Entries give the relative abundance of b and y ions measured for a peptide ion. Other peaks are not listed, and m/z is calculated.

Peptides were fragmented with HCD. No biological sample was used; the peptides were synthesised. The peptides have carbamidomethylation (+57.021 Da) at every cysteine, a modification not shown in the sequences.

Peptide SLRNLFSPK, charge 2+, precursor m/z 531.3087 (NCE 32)
147.113 150 y1
201.123 30 b2
244.166 999 y2
331.198 280 y3
357.224 40 b3
366.214 20 b6^2+
409.730 40 b7^2+
458.256 40 b8^2+
471.267 40 b4
478.266 30 y4
487.793 10 y8^2+
584.352 120 b5
591.350 20 y5
705.393 50 y6
731.420 370 b6
818.452 929 b7
861.494 30 y7
915.505 20 b8

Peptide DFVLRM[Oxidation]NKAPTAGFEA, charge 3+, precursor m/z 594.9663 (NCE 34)
219.098 186 y2
263.103 999 b2
362.171 558 b3
475.255 70 b4
510.768 46 b8^2+
546.287 302 b9^2+
594.813 232 b10^2+
631.356 279 b5
645.337 93 b11^2+
680.856 116 b12^2+
709.366 604 b13^2+
711.364 93 y13^2+
760.898 116 y14^2+
778.392 116 b6
782.901 325 b14^2+
847.422 116 b15^2+
892.435 325 b7
1020.530 116 b8
1091.567 256 b9

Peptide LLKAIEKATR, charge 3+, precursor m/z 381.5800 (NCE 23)
227.175 80 b2
238.153 40 y4^2+
276.167 30 y2
302.674 10 y5^2+
347.204 140 y3
359.216 20 y6^2+
394.735 130 y7^2+
398.768 10 b7^2+
426.307 20 b4
458.782 999 y8^2+
475.299 60 y4
515.324 529 y9^2+
539.392 10 b5
604.341 30 y5
668.434 30 b6
717.425 30 y6
788.462 50 y7

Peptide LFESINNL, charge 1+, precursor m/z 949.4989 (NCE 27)
246.145 164 y2
261.160 671 b2
360.188 534 y3
390.202 506 b3
473.272 246 y4
477.234 999 b4
560.304 246 y5
590.318 465 b5
689.346 192 y6
704.361 383 b6
818.404 410 b7
836.415 110 y7

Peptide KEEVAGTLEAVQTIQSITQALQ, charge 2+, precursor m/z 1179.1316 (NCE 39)
147.076 999 y1
258.145 180 b2
260.160 579 y2
331.198 90 y3
387.187 150 b3
459.256 70 y4
486.256 210 b4
557.293 290 b5
560.304 60 y5
564.301 80 b11^2+
614.314 140 b6
628.330 60 b12^2+
678.854 140 b13^2+
715.362 270 b7
735.396 40 b14^2+
799.425 30 b15^2+
828.446 260 b8
899.483 70 b17^2+
957.489 290 b9
1028.526 450 b10
1127.594 470 b11
1255.653 130 b12
1356.701 80 b13

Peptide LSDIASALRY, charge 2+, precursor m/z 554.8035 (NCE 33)
182.081 20 y1
201.123 280 b2
316.150 460 b3
338.182 30 y2
429.234 20 b4
451.266 60 y3
500.271 20 b5
522.303 100 y4
609.336 509 y5
680.373 999 y6
793.457 250 y7
908.484 440 y8
995.516 350 y9

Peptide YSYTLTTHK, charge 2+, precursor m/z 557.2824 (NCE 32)
147.113 140 y1
251.103 400 b2
284.172 320 y2
350.703 20 y6^2+
385.219 230 y3
432.235 150 y7^2+
475.751 140 y8^2+
486.267 360 y4
515.214 20 b4
599.351 480 y5
700.399 999 y6
863.462 759 y7
950.494 699 y8

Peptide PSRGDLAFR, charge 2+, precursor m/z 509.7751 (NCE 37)
175.119 999 y1
185.092 100 b2
257.124 100 b5^2+
313.666 40 b6^2+
322.187 70 y2
341.193 110 b3
349.185 50 b7^2+
393.224 110 y3
398.215 30 b4
417.733 100 y7^2+
461.249 140 y8^2+
506.309 839 y4
513.242 689 b5
621.336 80 y5
626.326 230 b6
678.357 490 y6
697.363 609 b7
844.431 290 b8

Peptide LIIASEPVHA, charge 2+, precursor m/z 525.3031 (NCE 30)
227.114 180 y2
227.175 769 b2
340.259 140 b3
411.297 50 b4
412.219 110 y8^2+
423.235 290 y4
552.278 40 y5
639.310 450 y6
710.347 639 y7
823.431 999 y8
936.515 40 y9

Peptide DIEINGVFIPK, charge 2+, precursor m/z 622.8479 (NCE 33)
147.113 180 y1
229.118 699 b2
244.166 999 y2
357.250 120 y3
358.161 500 b3
471.245 40 b4
504.318 120 y4
603.386 20 y5
642.309 80 b6
741.378 60 b7
774.451 440 y7
887.535 280 y8
1016.578 280 y9

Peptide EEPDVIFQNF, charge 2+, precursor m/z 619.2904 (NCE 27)
166.086 999 y1
259.092 290 b2
280.129 839 y2
408.188 150 y3
555.256 430 y4
570.241 470 b5
683.325 789 b6
830.393 210 b7
979.488 120 y8